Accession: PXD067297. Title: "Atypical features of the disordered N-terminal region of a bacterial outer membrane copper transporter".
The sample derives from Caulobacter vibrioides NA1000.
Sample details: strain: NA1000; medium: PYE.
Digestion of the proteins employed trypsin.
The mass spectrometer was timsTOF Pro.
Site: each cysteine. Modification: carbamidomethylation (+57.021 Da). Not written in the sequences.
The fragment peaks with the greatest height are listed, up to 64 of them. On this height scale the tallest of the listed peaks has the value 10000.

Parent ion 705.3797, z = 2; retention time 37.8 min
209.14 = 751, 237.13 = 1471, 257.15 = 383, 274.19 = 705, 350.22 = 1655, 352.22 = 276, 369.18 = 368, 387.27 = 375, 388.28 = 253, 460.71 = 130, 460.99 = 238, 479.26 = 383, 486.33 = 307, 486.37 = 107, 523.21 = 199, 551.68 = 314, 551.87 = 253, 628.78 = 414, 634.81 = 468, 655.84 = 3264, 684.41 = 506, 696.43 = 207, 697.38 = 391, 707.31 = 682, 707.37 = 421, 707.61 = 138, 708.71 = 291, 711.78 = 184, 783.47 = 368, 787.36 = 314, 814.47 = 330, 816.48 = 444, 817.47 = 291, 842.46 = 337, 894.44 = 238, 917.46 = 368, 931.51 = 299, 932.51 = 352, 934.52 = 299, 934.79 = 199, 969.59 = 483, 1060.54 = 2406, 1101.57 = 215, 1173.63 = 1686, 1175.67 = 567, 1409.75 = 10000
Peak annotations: 274.19 is y2+ +VR | 387.27 is y3+ +L | 486.33 is y4+ +V | 816.48 is y7+ +GSW | 931.51 is y8+ +D | 1060.54 is y9+ +E | 1173.63 is y10+ +L | 655.84 is y11++ +H | 237.13 is b2+ +VH | 350.22 is b3+ +L | 479.26 is b4+ +E | 209.14 is a2+ | 1409.75 is parent+ | 932.51 is y8+ isotope
Interpretation: VHLEDGSWVLVR
Match probability: 0.99
Modified residues: none
Elemental formula: C64H100N18O18
Calculated mass: 1408.7463 Da
Mass error: -1.0 ppm
Matched intensity: 70%
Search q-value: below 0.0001
From protein: Phosphomannomutase/phosphoglucomutase (CCNA_02347, A0A0H3CAF5)
Protein positions: 443-454
Order taken from the database: G6-W8, V11-R12